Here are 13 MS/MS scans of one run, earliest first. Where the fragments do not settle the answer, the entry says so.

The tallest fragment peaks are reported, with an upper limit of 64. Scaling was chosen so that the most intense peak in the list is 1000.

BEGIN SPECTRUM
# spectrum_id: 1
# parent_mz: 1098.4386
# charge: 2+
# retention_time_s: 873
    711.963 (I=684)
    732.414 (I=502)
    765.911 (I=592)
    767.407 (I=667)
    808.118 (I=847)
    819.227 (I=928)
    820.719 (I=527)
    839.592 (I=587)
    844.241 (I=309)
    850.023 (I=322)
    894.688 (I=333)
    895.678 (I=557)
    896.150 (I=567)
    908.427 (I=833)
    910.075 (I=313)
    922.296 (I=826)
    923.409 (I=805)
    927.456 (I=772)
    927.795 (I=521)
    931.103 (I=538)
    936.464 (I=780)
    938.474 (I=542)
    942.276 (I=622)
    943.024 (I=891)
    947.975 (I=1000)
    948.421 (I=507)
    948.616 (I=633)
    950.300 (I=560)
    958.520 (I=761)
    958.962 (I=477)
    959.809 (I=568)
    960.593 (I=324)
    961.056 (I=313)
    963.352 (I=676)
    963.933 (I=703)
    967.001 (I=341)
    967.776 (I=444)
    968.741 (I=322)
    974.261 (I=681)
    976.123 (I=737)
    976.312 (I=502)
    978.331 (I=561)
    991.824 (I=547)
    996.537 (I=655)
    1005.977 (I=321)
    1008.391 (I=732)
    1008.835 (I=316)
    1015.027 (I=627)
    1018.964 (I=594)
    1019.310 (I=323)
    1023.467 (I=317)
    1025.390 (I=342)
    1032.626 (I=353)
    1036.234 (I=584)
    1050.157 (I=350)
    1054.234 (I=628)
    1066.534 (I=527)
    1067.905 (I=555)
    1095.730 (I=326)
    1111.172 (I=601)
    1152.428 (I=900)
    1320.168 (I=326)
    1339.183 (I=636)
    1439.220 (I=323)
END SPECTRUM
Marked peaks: no ion series assigned
Likeliest peptide: no peptide assigned

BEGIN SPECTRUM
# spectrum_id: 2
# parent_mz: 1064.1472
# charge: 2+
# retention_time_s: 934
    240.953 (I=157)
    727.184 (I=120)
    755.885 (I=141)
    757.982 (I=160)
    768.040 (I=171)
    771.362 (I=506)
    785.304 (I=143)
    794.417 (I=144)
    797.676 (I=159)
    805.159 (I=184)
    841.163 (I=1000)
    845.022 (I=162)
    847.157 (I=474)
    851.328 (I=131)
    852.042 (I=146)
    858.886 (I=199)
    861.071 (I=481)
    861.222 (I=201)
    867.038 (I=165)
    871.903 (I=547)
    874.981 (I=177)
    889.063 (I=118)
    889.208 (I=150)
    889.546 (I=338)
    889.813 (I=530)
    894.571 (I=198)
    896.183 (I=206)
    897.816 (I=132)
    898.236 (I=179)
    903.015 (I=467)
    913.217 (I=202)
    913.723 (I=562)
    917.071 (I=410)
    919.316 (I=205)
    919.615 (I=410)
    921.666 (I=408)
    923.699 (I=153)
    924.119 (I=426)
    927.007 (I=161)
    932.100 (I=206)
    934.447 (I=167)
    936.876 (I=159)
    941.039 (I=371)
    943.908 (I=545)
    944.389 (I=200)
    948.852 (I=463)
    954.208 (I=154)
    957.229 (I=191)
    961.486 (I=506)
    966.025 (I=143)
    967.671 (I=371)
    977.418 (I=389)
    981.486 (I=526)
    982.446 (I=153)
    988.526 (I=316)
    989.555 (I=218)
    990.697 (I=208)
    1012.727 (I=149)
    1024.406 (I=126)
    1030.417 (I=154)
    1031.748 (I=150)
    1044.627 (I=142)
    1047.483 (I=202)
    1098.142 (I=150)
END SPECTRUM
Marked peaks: no ion series assigned
Likeliest peptide: no confident match

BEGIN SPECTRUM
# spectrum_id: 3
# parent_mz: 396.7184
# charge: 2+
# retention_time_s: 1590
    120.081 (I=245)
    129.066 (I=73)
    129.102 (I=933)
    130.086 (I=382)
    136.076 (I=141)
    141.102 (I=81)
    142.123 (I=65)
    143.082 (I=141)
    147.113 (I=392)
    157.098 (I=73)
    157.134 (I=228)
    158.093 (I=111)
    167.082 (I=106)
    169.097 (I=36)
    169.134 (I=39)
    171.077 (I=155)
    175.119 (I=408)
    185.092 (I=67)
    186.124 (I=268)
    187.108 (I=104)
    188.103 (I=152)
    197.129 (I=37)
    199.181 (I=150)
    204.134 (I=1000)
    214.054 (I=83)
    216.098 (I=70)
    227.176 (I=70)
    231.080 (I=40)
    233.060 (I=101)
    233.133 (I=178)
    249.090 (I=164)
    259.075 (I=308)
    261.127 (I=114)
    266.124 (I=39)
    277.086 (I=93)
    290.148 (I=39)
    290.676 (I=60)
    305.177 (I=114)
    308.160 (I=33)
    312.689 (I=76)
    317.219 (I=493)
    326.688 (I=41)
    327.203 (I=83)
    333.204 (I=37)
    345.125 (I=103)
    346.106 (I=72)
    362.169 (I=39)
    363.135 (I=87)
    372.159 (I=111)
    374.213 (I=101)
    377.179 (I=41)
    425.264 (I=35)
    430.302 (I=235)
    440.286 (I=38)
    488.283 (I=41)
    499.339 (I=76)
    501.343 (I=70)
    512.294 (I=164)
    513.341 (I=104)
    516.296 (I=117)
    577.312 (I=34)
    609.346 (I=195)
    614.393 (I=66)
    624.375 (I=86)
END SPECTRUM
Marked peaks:
147.113,y1
204.134,y2
317.219,y3
430.302,y4
216.098,b2
363.135,b3
129.102,y1-H2O
130.086,y1-NH3
186.124,y2-H2O
187.108,y2-NH3
513.341,y5-CH4SO
345.125,b3-H2O
346.106,b3-NH3
188.103,a2
374.213,internal-M[Oxidation]II
Likeliest peptide: NTM[Oxidation]IIGK, medium, 75%

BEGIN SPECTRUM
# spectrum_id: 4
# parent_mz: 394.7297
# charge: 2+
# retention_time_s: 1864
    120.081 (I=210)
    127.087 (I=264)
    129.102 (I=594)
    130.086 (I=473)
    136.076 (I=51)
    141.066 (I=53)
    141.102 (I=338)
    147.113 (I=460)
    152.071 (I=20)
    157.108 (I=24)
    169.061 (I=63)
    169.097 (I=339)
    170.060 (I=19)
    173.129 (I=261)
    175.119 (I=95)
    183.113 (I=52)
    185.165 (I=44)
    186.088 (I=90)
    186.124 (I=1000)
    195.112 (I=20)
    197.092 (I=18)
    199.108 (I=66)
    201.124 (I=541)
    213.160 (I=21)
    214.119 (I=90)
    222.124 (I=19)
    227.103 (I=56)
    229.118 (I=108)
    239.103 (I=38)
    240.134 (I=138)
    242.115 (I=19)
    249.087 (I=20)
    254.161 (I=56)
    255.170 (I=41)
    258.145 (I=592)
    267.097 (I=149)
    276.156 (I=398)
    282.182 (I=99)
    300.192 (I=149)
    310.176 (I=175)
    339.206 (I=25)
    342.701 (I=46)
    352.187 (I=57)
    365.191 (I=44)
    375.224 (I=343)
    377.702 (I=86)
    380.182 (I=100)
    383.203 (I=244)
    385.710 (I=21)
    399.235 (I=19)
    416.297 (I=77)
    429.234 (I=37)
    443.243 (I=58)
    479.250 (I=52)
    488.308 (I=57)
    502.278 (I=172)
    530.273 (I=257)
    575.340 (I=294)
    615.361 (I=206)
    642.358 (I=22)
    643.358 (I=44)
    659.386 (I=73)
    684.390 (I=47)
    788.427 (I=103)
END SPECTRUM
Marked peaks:
147.113,y1
276.156,y2
375.224,y3
488.308,y4
575.340,y5
214.119,b2
129.102,y1-H2O
130.086,y1-NH3
258.145,y2-H2O
197.092,b2-NH3
186.124,a2
282.182,internal-VSL-H2O
300.192,internal-VSL
429.234,internal-SLVE
Likeliest peptide: NVSLVEK, fairly high, 85%
Mods: none
Chemical formula: C34H61N9O12
Calculated monoisotopic mass: 787.4440 Da
Matched intensity: 47%
Order not fixed by the main ion series: N1-V2

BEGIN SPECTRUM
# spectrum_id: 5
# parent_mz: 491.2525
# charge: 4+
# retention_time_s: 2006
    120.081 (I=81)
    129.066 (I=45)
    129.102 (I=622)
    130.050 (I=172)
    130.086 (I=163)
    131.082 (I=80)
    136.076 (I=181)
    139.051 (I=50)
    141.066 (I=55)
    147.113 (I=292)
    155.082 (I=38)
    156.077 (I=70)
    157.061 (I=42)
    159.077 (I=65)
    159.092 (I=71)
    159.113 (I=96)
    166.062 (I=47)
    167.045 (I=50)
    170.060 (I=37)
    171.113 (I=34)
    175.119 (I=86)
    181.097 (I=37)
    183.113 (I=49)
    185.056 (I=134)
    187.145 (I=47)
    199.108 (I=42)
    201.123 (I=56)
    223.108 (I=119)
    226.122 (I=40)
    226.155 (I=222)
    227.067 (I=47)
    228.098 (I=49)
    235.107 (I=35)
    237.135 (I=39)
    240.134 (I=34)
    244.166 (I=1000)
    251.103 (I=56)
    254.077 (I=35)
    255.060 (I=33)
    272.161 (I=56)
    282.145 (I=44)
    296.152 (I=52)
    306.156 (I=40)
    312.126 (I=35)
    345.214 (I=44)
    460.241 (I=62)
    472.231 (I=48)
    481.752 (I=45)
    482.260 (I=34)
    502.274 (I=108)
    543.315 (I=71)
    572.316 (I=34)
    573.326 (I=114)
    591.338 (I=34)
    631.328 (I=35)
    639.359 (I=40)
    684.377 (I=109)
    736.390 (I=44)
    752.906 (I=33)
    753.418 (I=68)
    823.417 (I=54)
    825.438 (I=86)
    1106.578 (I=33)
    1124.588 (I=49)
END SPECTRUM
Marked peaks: no ion series assigned
Likeliest peptide: no peptide assigned

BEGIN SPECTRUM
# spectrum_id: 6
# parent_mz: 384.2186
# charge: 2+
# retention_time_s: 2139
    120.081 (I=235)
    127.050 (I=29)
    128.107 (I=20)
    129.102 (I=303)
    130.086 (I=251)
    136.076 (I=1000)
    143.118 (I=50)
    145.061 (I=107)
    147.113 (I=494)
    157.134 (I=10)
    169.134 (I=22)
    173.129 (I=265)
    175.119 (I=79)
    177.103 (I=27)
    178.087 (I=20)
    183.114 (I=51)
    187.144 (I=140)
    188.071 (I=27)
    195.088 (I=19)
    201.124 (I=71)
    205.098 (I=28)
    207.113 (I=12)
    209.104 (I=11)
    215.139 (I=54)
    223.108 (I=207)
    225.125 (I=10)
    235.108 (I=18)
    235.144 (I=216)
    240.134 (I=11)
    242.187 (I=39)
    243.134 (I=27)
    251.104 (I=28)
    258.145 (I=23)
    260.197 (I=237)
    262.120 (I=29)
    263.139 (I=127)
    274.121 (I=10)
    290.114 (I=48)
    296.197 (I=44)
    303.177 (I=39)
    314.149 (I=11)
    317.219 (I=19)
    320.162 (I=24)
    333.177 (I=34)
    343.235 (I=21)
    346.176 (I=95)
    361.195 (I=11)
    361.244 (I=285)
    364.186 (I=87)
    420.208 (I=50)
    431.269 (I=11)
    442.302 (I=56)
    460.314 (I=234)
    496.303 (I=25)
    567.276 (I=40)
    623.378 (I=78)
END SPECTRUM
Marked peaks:
147.113,y1
260.197,y2
361.244,y3
460.314,y4
623.378,y5
145.061,b2
129.102,y1-H2O
130.086,y1-NH3
242.187,y2-H2O
343.235,y3-H2O
442.302,y4-H2O
127.050,b2-H2O
290.114,b3-H2O
173.129,internal-VT-CO
183.114,internal-VT-H2O
187.144,internal-TL-CO
201.124,internal-VT
215.139,internal-TL
223.108,internal-SY-CO
235.144,internal-YV-CO
251.104,internal-SY
263.139,internal-YV
346.176,internal-YVT-H2O
364.186,internal-YVT
136.076,Imm-Y
Likeliest peptide: GSYVTLK, fairly high, 95%
Mods: none
Chemical formula: C35H58N8O11
Calculated monoisotopic mass: 766.4225 Da
Matched intensity: 82%
Order not fixed by the main ion series: G1-S2

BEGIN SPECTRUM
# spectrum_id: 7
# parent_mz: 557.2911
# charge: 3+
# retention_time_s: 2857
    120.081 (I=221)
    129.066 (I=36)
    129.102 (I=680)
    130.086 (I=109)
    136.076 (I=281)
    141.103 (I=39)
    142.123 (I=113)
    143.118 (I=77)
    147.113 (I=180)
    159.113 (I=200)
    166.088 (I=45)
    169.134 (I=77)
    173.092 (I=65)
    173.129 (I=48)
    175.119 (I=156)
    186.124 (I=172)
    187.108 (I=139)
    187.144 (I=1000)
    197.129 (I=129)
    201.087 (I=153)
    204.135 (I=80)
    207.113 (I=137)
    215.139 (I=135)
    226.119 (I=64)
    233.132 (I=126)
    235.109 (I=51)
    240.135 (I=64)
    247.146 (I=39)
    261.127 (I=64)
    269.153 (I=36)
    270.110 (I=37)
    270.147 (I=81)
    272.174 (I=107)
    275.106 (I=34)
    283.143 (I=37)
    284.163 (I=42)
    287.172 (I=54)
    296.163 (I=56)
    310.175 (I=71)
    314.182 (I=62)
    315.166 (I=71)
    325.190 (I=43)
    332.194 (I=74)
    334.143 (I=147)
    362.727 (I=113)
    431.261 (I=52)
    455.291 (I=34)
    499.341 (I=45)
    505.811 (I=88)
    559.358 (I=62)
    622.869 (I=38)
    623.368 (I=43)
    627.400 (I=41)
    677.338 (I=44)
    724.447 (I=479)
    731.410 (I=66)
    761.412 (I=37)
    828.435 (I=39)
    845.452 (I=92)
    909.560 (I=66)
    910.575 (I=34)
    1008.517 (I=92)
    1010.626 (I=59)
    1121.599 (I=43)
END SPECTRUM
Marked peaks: no ion series assigned
Likeliest peptide: unknown

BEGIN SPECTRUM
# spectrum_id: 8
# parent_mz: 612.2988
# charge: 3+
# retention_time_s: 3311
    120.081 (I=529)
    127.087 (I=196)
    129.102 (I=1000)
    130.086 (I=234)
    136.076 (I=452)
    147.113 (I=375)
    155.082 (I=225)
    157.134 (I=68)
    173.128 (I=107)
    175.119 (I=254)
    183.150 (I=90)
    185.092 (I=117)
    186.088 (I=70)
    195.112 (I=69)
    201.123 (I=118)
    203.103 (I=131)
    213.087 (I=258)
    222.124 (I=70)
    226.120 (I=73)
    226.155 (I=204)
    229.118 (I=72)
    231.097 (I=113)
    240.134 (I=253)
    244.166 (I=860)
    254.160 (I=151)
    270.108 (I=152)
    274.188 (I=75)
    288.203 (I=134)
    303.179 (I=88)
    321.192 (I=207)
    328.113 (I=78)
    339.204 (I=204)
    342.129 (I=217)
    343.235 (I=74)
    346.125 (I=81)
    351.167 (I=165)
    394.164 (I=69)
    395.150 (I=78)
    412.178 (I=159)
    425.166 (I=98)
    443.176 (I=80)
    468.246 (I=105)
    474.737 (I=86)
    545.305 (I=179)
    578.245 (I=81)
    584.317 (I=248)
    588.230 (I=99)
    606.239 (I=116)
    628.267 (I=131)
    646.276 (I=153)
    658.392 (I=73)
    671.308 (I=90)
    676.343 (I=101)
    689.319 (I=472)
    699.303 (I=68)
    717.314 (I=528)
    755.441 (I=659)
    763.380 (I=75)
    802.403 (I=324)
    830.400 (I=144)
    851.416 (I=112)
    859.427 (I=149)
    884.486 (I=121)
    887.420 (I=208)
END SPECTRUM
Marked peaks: no ion series assigned
Likeliest peptide: unassigned

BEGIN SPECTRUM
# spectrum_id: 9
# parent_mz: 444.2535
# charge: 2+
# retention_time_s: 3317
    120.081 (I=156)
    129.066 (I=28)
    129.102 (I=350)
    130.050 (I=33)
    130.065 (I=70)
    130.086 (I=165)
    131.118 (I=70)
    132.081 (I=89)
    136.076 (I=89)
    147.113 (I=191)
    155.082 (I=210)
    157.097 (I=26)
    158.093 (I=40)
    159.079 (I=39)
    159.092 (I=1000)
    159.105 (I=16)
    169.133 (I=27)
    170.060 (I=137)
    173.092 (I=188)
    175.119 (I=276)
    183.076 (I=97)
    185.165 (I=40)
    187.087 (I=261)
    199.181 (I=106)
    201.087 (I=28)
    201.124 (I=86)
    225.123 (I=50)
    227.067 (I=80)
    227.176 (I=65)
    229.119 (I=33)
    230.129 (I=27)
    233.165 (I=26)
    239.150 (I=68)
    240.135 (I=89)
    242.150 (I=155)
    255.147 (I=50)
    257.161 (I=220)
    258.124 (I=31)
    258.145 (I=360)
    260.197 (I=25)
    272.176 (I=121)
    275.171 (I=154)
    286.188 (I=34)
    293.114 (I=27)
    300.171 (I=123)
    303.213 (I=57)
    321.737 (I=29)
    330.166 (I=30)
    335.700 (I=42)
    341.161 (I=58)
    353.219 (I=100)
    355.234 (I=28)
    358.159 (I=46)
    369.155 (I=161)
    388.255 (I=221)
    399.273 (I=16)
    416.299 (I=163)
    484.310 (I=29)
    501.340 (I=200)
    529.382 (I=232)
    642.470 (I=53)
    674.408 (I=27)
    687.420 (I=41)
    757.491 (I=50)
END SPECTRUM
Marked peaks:
147.113,y1
275.171,y2
388.255,y3
501.340,y4
687.420,y5
201.087,b2
129.102,y1-H2O
130.086,y1-NH3
257.161,y2-H2O
258.145,y2-NH3
484.310,y4-NH3
335.700,y5-NH3²⁺
183.076,b2-H2O
369.155,b3-H2O
173.092,a2
199.181,internal-LL-CO
227.176,internal-LL
230.129,internal-AW-CO
242.150,internal-LQ
258.124,internal-AW
272.176,internal-WL-CO
300.171,internal-WL
355.234,internal-LLQ
159.092,Imm-W
Likeliest peptide: EAWLLQK, fairly high, 90%
Mods: none
Chemical formula: C42H66N10O11
Calculated monoisotopic mass: 886.4913 Da
Matched intensity: 57%
Order not fixed by the main ion series: E1-A2

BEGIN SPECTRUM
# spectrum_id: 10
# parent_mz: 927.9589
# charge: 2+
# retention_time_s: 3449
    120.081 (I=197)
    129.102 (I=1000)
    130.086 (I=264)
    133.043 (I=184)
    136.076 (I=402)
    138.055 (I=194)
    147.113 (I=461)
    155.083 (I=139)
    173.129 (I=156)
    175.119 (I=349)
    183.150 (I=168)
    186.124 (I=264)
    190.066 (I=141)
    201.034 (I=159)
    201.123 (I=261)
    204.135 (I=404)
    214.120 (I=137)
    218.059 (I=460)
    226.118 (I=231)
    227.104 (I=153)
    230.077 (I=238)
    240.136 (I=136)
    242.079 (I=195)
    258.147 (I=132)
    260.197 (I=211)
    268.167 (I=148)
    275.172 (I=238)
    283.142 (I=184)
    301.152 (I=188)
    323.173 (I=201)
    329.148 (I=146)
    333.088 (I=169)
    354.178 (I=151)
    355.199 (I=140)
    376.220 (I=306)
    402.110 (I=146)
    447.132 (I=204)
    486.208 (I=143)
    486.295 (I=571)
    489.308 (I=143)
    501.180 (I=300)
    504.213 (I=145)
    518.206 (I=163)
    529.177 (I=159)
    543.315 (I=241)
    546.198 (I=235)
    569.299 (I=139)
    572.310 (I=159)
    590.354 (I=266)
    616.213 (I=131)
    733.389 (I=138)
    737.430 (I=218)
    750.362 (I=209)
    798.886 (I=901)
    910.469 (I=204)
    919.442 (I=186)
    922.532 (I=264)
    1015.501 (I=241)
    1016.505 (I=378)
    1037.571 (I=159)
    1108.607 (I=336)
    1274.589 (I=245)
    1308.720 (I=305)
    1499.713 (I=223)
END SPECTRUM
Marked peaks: no ion series assigned
Likeliest peptide: no peptide assigned

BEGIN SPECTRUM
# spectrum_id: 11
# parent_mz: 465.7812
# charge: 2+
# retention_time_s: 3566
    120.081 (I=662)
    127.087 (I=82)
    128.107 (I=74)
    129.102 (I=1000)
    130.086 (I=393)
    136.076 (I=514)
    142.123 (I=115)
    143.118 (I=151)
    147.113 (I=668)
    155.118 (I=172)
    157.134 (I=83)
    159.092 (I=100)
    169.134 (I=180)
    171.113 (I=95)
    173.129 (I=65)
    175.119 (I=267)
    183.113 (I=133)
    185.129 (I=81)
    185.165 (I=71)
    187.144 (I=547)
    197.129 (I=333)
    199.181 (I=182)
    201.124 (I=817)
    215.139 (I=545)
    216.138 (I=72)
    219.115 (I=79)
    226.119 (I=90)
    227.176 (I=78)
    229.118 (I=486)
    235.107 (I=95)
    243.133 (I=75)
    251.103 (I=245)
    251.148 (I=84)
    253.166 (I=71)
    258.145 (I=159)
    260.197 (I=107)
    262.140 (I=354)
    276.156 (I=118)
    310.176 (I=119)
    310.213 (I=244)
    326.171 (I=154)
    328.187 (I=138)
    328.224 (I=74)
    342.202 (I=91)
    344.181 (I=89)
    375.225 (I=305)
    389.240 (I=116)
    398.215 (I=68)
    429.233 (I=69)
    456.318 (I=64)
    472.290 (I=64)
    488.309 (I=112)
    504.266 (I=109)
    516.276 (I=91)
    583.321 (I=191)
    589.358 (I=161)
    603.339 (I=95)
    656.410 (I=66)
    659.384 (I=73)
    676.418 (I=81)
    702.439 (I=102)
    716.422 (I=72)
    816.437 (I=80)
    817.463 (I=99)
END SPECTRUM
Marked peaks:
147.113,y1
262.140,y2
375.225,y3
488.309,y4
589.358,y5
702.439,y6
229.118,b2
342.202,b3
129.102,y1-H2O
130.086,y1-NH3
201.124,a2
326.171,internal-EIT-H2O
344.181,internal-EIT
Likeliest peptide: VEITILDK, fairly high, 90%
Mods: none
Chemical formula: C42H75N9O14
Calculated monoisotopic mass: 929.5433 Da
Matched intensity: 38%
Order not fixed by the main ion series: V1-E2
Further peaks fit a co-eluting peptide: ITLVDIEK [z=2] - b2 215.139, y2 276.156, b3 328.224, y3 389.240, y4 504.266, y5 603.339, y6 716.422, y7 817.463

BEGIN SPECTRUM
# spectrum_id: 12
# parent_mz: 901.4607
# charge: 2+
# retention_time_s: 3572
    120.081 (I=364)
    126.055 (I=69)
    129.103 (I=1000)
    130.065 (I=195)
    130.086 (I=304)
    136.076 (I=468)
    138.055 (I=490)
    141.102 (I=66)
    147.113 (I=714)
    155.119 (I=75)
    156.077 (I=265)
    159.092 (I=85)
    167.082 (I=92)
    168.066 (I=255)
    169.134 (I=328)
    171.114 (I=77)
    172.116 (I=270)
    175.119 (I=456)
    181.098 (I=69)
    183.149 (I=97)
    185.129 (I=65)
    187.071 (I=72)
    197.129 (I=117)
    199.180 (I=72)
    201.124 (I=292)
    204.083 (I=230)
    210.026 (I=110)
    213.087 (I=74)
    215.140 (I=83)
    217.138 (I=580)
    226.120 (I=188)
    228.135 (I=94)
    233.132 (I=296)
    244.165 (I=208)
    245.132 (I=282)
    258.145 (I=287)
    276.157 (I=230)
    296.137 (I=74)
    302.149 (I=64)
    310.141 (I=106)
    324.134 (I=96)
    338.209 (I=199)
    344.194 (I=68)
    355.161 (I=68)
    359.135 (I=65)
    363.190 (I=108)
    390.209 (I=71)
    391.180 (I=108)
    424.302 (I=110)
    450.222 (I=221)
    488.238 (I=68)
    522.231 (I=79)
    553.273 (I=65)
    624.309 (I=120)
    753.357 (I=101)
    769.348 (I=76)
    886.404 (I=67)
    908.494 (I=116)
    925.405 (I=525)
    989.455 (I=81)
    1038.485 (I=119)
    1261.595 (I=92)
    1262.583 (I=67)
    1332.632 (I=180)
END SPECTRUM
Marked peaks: no ion series assigned
Likeliest peptide: unassigned

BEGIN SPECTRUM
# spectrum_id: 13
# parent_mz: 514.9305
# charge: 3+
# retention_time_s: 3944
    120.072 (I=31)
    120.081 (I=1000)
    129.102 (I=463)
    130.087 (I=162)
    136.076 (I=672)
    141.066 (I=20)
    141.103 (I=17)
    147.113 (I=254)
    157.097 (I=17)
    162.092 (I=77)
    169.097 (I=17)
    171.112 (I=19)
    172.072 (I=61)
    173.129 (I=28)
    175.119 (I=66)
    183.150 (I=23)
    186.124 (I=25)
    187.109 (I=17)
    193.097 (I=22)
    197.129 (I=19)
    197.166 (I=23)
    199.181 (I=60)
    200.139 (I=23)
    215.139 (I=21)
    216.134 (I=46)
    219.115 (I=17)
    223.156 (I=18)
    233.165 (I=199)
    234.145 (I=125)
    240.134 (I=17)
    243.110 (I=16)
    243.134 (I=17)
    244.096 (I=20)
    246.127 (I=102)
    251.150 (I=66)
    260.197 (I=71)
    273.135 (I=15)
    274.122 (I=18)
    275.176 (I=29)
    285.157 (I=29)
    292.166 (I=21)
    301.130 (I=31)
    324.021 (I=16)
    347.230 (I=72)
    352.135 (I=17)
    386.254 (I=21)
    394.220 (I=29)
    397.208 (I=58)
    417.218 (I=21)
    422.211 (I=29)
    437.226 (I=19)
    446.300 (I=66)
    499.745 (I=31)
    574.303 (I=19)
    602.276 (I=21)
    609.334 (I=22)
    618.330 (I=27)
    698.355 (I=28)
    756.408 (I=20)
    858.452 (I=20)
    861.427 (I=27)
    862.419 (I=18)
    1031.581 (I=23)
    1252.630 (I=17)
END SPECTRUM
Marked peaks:
147.113,y1
234.145,y2
397.208,y3
698.355,y6
861.427,y7
499.745,y8²⁺
129.102,y1-H2O
130.087,y1-NH3
216.134,y2-H2O
422.211,y7-H2O²⁺
233.165,a2
171.112,internal-LG
172.072,internal-GN
223.156,internal-IH-CO
251.150,internal-IH
273.135,internal-HY-CO
285.157,internal-LGN
301.130,internal-HY
352.135,internal-YMG
120.081,Imm-F
136.076,Imm-Y
Likeliest peptide: FLGNIHYMGIYSK, medium, 80%

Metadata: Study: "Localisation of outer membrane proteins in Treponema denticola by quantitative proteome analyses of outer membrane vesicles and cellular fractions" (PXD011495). Biological source: Treponema denticola ATCC 35405. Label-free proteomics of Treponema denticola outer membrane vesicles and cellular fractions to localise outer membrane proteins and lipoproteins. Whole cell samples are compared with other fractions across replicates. Experimental condition: strain: ATCC 35405. Digestion: trypsin. The instrument was Q Exactive, and the fragmentation method was HCD.